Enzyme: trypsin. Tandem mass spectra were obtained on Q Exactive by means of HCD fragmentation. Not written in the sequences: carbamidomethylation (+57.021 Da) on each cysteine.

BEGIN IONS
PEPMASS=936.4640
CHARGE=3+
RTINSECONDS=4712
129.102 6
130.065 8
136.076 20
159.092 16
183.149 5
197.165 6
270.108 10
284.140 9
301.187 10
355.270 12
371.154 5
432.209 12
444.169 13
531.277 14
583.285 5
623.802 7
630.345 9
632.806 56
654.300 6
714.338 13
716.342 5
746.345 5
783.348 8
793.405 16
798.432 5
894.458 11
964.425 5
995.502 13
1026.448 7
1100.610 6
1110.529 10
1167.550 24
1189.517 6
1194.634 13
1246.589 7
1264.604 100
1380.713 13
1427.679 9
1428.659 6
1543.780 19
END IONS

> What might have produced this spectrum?
KILPWCPIEGWYPGDTTYVTEGPK
Conf.: secure, 99%

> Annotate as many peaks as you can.
y12+ 1264.604
y12++ 632.806
y11+ 1167.550
immonium Y 136.076
b12+ 1543.780
y7+ 793.405
immonium W 159.092
y5+ 531.277
b10+ 1194.634
b11+ 1380.713
int(PWC) 444.169
y9+ 995.502
y13++ 714.338
b3+ 355.270
y8+ 894.458
y3+ 301.187
y10+ 1110.529
int(PGD) 270.108
y13+ 1427.679
y6+ 630.345
int(PW) 284.140
int(PWCPIE) 783.348
y12-H2O++ 623.802
y12-H2O+ 1246.589
y1-H2O+ 129.102
b6+ 798.432
int(PGDT) 371.154
int(PIEGWY) 746.345
int(PIEGW) 583.285

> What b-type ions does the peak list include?
b3, b6, b10, b11 and b12.

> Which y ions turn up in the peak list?
y3, y5, y6, y7, y8, y9, y10, y11, y12 and y13.

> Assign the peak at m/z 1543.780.
m/z 1543.780 is identified as b12+, representing the first 12 residues (KILPWCPIEGWY), charge 1+.

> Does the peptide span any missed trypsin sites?
Yes, 1; the enzyme did not cut after K1.